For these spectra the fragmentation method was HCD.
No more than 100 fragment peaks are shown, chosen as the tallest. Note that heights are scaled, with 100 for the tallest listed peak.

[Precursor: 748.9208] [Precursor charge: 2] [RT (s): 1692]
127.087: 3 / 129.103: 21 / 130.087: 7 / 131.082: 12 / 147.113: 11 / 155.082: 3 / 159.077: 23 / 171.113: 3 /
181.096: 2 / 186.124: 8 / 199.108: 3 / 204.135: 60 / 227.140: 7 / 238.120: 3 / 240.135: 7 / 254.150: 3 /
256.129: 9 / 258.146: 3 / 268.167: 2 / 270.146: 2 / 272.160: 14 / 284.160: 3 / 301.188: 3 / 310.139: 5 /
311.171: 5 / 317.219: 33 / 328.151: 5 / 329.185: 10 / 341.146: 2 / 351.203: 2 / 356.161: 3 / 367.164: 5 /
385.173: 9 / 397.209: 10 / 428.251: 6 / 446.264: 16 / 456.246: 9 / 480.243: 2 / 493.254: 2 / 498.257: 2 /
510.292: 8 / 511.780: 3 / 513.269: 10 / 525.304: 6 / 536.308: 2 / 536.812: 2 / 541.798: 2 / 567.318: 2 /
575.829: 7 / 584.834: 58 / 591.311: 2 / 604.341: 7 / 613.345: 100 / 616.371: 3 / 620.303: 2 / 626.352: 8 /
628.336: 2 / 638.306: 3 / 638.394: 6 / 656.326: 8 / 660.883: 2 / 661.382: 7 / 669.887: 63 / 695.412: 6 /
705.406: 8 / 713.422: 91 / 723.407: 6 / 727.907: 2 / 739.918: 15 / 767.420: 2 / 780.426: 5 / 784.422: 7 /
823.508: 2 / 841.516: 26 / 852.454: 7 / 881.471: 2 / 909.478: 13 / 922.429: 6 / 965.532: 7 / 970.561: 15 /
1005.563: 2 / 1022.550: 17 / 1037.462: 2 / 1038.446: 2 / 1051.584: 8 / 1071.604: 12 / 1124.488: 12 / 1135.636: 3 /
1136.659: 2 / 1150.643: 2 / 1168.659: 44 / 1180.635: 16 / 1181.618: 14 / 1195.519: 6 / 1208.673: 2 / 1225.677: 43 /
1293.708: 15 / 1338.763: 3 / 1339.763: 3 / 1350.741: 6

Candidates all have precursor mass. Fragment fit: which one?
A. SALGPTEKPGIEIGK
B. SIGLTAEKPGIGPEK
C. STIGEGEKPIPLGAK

A, sequence SALGPTEKPGIEIGK. The b and y ions that match come to 27 for A, 4 for B and 3 for C.

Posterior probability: 99%
Assigned peaks: int. GP-CO (127.087), y1-H2O (129.103), y1-NH3 (130.087), a2 (131.082), y1 (147.113), int. GP (155.082), b2 (159.077), int. LG (171.113), int. PT-H2O (181.096), y2-H2O (186.124), int. PT (199.108), y2 (204.135), int. GPT-H2O (238.120), int. EK-H2O (240.135), b3-H2O (254.150), int. GPT (256.129), int. EK (258.146), int. LGP (268.167), b3 (272.160), a4 (301.188), int. PTE-H2O (310.139), b4-H2O (311.171), y3 (317.219), int. PTE (328.151), b4 (329.185), int. GPTE (385.173), int. PGIE (397.209), y4-H2O (428.251), y4 (446.264), int. PTEK (456.246), int. PGIEI (510.292), y10++ (536.308), int. PGIEIG (567.318), y11-H2O++ (575.829), y11++ (584.834), y12-H2O++ (604.341), y12++ (613.345), y6 (616.371), a7 (628.336), b7 (656.326), y13-H2O++ (660.883), y13++ (669.887), y7-H2O (695.412), y14++ (705.406), y7 (713.422), prec-H2O++ (739.918), b8 (784.422), y8-H2O (823.508), y8 (841.516), b9 (881.471), y9 (970.561), b11 (1051.584), y10 (1071.604), y11-H2O (1150.643), y11 (1168.659), b12 (1180.635), y12 (1225.677), b13 (1293.708), y13 (1338.763), y13 M+1 (1339.763), b14 (1350.741)